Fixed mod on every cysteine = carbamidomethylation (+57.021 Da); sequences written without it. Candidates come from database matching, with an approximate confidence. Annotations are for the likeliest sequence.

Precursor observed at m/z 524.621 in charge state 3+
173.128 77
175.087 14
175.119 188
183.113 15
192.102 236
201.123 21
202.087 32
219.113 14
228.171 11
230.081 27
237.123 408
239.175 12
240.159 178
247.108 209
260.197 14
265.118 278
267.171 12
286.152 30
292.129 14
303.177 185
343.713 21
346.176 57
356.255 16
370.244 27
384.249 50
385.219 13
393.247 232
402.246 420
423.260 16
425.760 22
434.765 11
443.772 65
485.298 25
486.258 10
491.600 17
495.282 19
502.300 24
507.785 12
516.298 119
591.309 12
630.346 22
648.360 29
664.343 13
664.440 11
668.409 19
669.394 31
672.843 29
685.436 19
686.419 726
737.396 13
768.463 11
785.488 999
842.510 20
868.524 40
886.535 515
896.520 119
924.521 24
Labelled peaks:
y2: 260.197
y3: 423.260
y5: 664.440
y7: 924.521
y10^2: 672.843
y11^3: 491.600
b2: 228.171
Possible peptides:
  VKEYQMELKYLK 90%
Modified residues: none | Theoretical neutral mass: 1570.8429 Da | Bonds covered: 6 of 11 | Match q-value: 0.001 | From protein: DNA repair protein RAD50 (RAD50, Q92878) | Location: 203-214 | Organism: Homo sapiens | Order not fixed by the main ion series: E3-Q5, M6-E7, L8-K9, L11-K12

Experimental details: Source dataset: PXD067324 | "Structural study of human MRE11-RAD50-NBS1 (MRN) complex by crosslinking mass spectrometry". Taxonomy: Homo sapiens. Recorded for this sample: material: purified recombinant MRN complex with ATM and DNA; strain: Expi293F (expression host); treatment: BS3 crosslinking with 80 bp dsDNA, ATP and ATM; extract: in-gel trypsin digest. The protein sample was treated with trypsin for digestion. Mass spectrometer: Orbitrap Exploris 480. Processing: isotope clusters collapsed and converted to charge 1; other peaks left as measured.